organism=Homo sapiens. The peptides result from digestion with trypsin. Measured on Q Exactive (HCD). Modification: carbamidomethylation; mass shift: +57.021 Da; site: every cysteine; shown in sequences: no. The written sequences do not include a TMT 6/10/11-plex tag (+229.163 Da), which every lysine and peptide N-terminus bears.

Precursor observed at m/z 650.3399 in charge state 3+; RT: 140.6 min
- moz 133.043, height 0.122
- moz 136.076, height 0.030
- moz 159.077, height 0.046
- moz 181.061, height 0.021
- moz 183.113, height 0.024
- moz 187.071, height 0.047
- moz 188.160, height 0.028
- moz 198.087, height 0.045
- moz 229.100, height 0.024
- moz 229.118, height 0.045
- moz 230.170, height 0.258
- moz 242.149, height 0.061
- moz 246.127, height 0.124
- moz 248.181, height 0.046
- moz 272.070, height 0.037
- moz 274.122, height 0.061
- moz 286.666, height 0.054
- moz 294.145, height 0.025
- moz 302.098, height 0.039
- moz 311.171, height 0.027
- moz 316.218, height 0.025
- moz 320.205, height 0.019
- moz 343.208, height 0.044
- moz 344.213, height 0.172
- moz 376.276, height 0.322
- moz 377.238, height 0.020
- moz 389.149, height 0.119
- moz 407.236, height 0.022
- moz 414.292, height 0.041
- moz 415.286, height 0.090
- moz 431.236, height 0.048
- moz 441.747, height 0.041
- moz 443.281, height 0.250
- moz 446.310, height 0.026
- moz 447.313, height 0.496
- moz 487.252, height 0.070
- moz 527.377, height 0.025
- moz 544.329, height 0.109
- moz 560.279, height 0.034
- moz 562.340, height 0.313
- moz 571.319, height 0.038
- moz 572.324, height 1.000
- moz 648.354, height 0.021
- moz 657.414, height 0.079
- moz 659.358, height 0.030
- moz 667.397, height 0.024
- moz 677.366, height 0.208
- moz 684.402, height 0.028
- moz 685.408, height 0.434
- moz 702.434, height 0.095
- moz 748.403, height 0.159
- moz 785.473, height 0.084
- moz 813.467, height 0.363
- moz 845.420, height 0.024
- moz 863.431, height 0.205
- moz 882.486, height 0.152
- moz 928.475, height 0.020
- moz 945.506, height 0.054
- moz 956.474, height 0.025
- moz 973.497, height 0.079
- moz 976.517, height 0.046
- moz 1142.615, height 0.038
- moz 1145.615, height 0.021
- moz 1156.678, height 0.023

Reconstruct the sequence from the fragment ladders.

For the precursor at m/z 650.3399 in charge state 3+, the neutral mass is 1947.998 Da.

The y ions, taken from the C-terminus, build up from water plus a proton (19.018):
y1 376.276: +357.258 = K(+229.16)
y2 447.313: +71.037 = A
y3 562.340: +115.027 = D
y4 677.366: +115.026 = D
y5 748.403: +71.037 = A
y6 863.431: +115.028 = D
y7 976.517: +113.086 = L/I
The gap from the last y ion to the whole peptide (MH+) is 972.49, which corresponds to a stretch of undetermined residues

b series, N-terminal residue first, counted from a proton (1.007):
b1 344.213: +343.206 = N with the terminal +229.16
b2 443.281: +99.068 = V
b3 572.324: +129.043 = E
b4 685.408: +113.084 = L/I
b5 813.467: +128.059 = Q
b6 973.497: +160.030 = C(+57.02)

Calculated mass 1947.998 Da; matched peptide NVELQCLDADDAK. Telling L from I takes more than these masses.

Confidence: confident, 99%
Fragment annotation: 376.276 y_1 | 447.313 y_2 | 562.340 y_3 | 677.366 y_4 | 748.403 y_5 | 863.431 y_6 | 976.517 y_7 | 344.213 b_1 | 443.281 b_2 | 572.324 b_3 | 685.408 b_4 | 813.467 b_5 | 973.497 b_6 | 659.358 y_4-H2O | 845.420 y_6-H2O | 667.397 b_4-H2O | 956.474 b_6-NH3 | 316.218 a_1 | 415.286 a_2 | 544.329 a_3 | 657.414 a_4 | 785.473 a_5 | 945.506 a_6 | 159.077 DA-CO internal | 187.071 DA internal | 229.118 VE internal | 242.149 LQ internal | 246.127 CL-CO internal | 274.122 CL internal | 302.098 DAD internal | 389.149 CLD internal | 133.043 C(cam) immonium | 230.170 whole tag